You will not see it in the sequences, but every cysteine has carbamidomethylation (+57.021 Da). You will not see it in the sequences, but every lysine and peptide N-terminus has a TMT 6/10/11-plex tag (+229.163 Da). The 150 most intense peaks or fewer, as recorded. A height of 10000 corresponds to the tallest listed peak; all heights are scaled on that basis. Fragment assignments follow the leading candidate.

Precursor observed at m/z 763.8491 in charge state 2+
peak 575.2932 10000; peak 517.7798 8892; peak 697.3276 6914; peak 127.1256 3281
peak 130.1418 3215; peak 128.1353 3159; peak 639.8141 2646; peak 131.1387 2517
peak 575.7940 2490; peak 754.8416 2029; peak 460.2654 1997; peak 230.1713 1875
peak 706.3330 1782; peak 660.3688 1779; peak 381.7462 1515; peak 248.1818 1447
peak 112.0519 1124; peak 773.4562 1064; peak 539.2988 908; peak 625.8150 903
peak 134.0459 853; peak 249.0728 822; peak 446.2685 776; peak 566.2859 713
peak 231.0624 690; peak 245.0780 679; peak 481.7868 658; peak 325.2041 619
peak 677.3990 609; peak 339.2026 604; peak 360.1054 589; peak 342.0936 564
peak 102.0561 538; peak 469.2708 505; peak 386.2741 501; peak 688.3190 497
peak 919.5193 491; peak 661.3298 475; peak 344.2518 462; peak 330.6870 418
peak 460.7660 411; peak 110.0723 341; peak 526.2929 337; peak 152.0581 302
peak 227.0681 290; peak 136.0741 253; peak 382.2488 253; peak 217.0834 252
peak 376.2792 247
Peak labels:
ion	m/z
y1	134.0459
y2	249.0728
b1	386.2741
b3	677.3990
b5	919.5193
b5^2+	460.2654
b6^2+	517.7798
b7^2+	575.2932
b8^2+	639.8141
b9^2+	697.3276
y2-H2O	231.0624
y3-H2O	360.1054
b3-NH3	660.3688
b4-NH3	773.4562
b7-H2O^2+	566.2859
b9-H2O^2+	688.3190
prec-H2O^2+	754.8416
int. ED-CO	217.0834
int. ED-H2O	227.0681
int. ED	245.0780
immonium E	102.0561
immonium Y	136.0741
whole tag	230.1713
tag reporter	127.1256
tag reporter	128.1353
tag reporter	130.1418
tag reporter	131.1387
b5^2+ isotope	460.7660
b7^2+ isotope	575.7940
Peptide candidates:
1) RYQIEDDEDD, 0.99
PTMs: only the fixed ones | Calculated mass: 1525.6735 Da | Explained intensity: 81% | Cleavages seen: 7 of 9 | Source protein: Protein timeless homolog (TIMELESS, Q9UNS1) | Order taken from the database: Y2-Q3, I4-E5

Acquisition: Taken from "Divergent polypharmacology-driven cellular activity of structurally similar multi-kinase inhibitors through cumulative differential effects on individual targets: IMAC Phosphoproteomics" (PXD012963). organism=Homo sapiens. The study compares two structurally related multi-kinase inhibitors, foretinib and cabozantinib, in lung cancer cells to explain their different anticancer activity. This dataset holds IMAC phosphoproteomics of H1155 cells treated with either drug or DMSO in duplicate, with all six samples combined in one TMT 6-plex pool and split into fractions. Conditions of this sample: strain: NCI-H1155; material: cells; health: lung cancer cell line; dose: 1 µM; time: 3 h; extract: IMAC phosphopeptide enrichment; tmt channels: DMSO vehicle, foretinib, cabozantinib (duplicates each). The digest was prepared with trypsin. Data were collected on Q Exactive.